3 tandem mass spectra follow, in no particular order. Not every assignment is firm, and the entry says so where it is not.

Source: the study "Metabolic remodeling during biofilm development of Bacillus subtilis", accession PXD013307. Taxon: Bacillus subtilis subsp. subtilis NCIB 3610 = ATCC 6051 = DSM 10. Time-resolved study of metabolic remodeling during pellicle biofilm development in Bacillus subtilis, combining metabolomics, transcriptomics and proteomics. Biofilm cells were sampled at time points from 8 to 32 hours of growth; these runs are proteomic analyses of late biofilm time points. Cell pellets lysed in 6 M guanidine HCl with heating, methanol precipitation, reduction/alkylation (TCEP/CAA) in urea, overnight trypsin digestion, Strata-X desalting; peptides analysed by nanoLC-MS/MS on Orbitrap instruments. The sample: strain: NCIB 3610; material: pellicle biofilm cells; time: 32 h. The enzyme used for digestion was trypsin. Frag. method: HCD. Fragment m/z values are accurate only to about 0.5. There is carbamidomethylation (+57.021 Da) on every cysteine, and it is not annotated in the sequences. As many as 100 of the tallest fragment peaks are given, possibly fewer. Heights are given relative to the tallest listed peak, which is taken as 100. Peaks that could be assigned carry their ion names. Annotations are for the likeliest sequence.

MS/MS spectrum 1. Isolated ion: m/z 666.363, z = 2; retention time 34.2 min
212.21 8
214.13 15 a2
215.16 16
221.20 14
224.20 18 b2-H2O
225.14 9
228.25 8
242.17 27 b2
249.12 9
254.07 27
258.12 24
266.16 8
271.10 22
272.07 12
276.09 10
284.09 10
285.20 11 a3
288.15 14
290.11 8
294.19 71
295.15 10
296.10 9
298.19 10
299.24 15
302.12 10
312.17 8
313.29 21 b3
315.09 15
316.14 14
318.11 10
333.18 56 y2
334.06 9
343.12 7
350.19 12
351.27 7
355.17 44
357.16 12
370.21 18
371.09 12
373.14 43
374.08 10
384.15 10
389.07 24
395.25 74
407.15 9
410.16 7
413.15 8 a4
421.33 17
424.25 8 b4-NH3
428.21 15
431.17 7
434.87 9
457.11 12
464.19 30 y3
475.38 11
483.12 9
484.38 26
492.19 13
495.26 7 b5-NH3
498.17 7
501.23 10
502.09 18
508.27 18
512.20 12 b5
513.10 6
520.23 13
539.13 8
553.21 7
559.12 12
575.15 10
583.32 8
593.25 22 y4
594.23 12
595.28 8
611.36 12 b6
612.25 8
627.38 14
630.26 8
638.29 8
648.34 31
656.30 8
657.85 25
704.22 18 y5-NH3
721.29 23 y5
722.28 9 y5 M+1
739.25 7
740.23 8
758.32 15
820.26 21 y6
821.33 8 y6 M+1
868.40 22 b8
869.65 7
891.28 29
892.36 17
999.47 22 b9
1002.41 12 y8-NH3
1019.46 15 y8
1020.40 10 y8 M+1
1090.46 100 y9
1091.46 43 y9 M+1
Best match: KIAQAVQEMWK (confidence 0.50); alternatively KLAQAVQEMWK (confidence 0.50)

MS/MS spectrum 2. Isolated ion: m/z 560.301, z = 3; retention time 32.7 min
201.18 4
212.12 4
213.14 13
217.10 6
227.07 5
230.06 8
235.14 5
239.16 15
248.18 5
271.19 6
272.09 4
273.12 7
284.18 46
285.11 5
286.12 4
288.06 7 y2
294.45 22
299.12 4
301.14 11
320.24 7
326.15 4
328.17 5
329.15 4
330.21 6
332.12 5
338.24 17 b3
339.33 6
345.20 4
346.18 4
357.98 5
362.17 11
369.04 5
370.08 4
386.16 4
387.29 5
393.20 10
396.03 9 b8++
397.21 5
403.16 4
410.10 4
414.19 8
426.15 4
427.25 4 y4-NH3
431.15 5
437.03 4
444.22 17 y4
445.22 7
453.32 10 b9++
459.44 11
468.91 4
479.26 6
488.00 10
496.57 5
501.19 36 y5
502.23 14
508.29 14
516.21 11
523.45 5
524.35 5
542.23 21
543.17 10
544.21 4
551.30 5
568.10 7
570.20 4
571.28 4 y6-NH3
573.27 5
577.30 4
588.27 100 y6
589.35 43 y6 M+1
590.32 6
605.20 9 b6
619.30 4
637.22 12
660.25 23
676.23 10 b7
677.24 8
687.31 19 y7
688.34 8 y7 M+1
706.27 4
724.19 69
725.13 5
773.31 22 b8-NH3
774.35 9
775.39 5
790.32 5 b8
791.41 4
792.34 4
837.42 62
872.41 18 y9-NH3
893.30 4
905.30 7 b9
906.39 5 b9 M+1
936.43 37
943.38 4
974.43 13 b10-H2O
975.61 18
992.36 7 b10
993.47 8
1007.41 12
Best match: SLHPGLANDSVSGGVIR (confidence 0.99)

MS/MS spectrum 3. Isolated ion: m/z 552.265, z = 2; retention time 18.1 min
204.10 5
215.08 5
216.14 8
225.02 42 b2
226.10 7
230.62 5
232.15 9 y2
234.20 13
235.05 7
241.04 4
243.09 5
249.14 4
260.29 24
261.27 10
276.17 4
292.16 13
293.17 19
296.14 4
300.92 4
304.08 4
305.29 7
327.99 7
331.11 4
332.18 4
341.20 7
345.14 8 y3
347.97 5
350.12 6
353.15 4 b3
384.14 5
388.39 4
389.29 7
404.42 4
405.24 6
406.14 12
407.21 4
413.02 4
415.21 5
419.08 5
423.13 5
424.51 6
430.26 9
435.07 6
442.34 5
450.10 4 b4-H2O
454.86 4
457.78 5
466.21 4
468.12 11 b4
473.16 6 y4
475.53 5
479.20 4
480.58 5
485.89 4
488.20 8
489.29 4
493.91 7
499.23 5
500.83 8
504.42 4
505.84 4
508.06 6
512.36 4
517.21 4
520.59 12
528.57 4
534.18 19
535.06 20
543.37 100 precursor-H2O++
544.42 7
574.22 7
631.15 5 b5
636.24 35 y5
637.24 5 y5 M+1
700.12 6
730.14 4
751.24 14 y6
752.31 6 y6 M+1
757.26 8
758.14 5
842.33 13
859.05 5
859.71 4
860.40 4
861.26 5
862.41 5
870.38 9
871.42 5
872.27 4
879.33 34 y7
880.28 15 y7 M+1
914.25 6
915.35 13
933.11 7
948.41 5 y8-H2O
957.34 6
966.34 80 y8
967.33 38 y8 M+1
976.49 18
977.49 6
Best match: HSQDYQIGR (confidence 0.99)